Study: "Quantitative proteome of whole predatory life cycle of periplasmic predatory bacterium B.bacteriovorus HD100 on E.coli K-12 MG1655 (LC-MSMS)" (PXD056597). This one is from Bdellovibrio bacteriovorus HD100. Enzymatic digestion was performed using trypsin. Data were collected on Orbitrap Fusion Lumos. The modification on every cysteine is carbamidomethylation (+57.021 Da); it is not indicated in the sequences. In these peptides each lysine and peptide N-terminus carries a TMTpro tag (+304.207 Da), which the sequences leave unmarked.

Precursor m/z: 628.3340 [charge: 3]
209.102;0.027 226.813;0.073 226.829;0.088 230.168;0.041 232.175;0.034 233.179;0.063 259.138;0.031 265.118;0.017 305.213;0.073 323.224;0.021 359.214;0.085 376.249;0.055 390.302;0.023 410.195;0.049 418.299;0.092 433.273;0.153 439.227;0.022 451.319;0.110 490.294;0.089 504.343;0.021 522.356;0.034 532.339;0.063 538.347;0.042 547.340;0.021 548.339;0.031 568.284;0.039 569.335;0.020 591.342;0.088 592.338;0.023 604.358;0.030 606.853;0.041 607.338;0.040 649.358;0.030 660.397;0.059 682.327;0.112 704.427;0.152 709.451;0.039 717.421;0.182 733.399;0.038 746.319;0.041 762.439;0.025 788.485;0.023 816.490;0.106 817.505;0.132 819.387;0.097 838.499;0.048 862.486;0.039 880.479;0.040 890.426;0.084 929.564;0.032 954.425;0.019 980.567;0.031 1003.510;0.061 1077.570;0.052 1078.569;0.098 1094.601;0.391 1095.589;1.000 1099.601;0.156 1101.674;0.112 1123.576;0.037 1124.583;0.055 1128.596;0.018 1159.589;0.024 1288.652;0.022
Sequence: QVQGVLAHNFYM[Oxidation]R
ID confidence: 90%
Error: -2.3 ppm
Share of listed intensity explained: 24%
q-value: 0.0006
Observed mass: 1881.980 Da
Fragment matches: 305.213: tag ion, 433.273: b1+, 504.343: a2+, 532.339: b2+, 568.284: y4-CH4SO+, 569.335: b8++, 660.397: b3+, 682.327: y5-CH4SO+, 717.421: b4+, 746.319: y5+, 816.490: b5+, 819.387: y6-CH4SO+, 890.426: y7-CH4SO+, 929.564: b6+, 954.425: y7+, 1003.510: y8-CH4SO+, 1159.589: y10-CH4SO+
Likely also present: ATNLLYTR, charge 2, m/z 628.37; its peaks: 439.227: y3+, 591.342: b3+, 704.427: b4+, 817.505: b5+, 980.567: b6+